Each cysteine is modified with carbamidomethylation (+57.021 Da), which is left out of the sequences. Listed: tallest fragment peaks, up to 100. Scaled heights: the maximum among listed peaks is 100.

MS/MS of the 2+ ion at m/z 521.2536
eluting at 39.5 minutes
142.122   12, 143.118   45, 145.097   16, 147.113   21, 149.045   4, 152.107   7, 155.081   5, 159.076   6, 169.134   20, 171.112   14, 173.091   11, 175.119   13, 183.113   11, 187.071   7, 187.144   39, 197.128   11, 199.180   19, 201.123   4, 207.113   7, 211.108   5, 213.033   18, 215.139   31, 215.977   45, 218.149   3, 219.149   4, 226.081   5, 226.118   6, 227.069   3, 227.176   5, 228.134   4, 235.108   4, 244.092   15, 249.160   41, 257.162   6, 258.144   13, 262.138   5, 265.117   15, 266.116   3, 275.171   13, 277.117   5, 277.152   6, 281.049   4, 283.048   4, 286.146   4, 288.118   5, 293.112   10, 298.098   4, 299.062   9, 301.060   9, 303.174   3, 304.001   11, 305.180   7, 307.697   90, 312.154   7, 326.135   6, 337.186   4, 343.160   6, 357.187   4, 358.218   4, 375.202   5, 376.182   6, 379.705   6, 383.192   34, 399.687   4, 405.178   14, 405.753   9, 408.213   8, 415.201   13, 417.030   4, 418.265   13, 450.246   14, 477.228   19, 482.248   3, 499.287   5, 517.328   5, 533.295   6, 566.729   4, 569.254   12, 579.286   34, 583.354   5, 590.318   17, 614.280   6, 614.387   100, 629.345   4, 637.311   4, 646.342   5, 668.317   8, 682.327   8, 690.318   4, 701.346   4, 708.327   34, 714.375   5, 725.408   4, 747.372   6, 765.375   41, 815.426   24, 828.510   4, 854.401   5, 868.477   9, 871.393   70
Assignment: AVYEEFQR 99%
PTMs: none | Mass error: -0.1 ppm | Bonds covered: 6 of 7 | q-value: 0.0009 | Residues the ladder does not order: A1-V2
Annotation: 871.393 (y6), 143.118 (a2), 708.327 (y5), 579.286 (y4), 171.112 (b2), 450.246 (y3), 175.119 (y1), 690.318 (y5-18), 286.146 (y2-17), 303.174 (y2)

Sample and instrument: Sample species: Bos taurus. The sample: material: testes parenchyma. Proteolytic enzyme: trypsin. The mass spectrometer used was Q Exactive, with HCD as the fragmentation method.